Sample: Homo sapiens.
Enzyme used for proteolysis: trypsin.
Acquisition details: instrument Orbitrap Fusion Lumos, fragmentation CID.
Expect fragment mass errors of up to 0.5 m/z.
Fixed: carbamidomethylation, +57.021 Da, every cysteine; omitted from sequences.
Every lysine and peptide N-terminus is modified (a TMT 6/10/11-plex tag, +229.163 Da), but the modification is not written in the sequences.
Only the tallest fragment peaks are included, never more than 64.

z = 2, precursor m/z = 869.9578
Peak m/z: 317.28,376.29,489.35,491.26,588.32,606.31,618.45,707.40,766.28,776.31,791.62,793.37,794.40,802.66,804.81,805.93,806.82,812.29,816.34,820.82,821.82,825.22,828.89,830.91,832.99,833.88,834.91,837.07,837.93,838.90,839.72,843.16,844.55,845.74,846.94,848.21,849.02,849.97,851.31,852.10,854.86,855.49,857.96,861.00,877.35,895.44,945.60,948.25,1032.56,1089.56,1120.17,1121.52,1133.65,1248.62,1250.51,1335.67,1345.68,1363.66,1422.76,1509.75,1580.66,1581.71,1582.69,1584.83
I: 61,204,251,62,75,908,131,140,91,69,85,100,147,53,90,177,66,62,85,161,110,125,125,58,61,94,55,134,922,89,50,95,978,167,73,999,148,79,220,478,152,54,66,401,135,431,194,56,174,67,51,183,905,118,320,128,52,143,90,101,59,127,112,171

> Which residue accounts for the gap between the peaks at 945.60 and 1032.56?
The gap is 86.96, which matches serine (S), residue mass 87.03.

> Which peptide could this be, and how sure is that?
* SSSDTSTPEELK, probability 99%

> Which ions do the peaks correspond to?
317.28 b1; 376.29 y1 or a2; 489.35 y2; 491.26 b3; 588.32 b4-H2O; 606.31 b4; 618.45 y3; 707.40 b5; 776.31 b6-H2O; 794.40 b6; 844.55 y5; 845.74 y5 isotope; 861.00 precursor-H2O++; 877.35 b7-H2O; 895.44 b7; 945.60 y6; 1032.56 y7; 1121.52 b9; 1133.65 y8; 1248.62 y9; 1250.51 b10; 1335.67 y10; 1345.68 b11-H2O; 1363.66 b11; 1422.76 y11

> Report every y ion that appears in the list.
y2, y3, y5, y6, y7, y8, y9, y10 and y11.

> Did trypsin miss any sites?
None were missed.